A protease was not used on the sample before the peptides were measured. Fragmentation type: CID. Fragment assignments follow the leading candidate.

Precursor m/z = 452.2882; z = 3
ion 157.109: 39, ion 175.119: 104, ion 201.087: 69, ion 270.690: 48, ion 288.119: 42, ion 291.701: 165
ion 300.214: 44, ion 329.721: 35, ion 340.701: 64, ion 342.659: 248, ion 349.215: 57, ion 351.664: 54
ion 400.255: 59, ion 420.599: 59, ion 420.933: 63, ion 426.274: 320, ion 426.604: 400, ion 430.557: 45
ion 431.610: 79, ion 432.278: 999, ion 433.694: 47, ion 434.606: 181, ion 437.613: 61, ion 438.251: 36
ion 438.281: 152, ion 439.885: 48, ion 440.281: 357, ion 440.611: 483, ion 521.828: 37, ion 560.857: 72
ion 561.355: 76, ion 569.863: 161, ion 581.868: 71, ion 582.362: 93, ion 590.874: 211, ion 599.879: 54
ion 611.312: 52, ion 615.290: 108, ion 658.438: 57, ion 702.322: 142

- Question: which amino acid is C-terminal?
  Arginine, i.e. R.

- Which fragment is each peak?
  y1 at 175.12; y5 at 658.44; y5(2+) at 329.72; y8(2+) at 521.83; y9(2+) at 599.88; y9(3+) at 400.26; b2(2+) at 157.11; b4(2+) at 291.70; b5(2+) at 349.22; b9(2+) at 590.87; b5-NH3(2+) at 340.70; b9-H2O(2+) at 581.87; b9-NH3(2+) at 582.36

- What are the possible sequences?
  RRLRDLLTRR, probability 99%